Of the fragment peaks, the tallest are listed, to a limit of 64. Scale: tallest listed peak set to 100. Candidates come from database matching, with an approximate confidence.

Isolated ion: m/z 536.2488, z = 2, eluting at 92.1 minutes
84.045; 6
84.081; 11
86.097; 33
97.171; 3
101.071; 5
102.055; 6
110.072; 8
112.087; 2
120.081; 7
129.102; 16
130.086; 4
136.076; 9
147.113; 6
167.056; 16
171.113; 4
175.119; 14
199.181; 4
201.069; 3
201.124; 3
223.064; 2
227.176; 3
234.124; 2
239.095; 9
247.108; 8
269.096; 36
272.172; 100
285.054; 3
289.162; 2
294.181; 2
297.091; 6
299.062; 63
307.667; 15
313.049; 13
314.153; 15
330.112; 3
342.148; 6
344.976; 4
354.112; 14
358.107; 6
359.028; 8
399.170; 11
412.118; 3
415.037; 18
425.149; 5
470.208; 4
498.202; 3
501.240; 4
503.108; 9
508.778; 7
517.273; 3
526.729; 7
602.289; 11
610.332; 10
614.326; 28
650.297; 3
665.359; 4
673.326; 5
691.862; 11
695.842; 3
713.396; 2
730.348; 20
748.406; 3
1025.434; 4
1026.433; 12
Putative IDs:
* C[+125.0477]LGATNDPR | firm, 99%
Calculated monoisotopic mass: 1070.4815 Da
Precursor mass error: +1.4 ppm
Intensity explained: 34%
Bonds covered: 6 of 8
Measured neutral mass: 1070.483 Da
Order taken from the database: C1-L2, N6-D7
Ion assignments: 86.097 [imm. L/I]; 112.087 [imm. R-NH3]; 175.119 [y1]; 201.069 [a1]; 272.172 [y2]; 314.153 [a2]; 342.148 [b2]; 399.170 [b3]; 470.208 [b4]; 501.240 [y4]; 602.289 [y5]; 673.326 [y6]; 730.348 [y7]

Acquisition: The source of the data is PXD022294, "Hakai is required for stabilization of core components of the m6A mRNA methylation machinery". The sample comes from Drosophila melanogaster. Proteolysis: trypsin. The instrument in this experiment was Q Exactive Plus; ions were fragmented by HCD.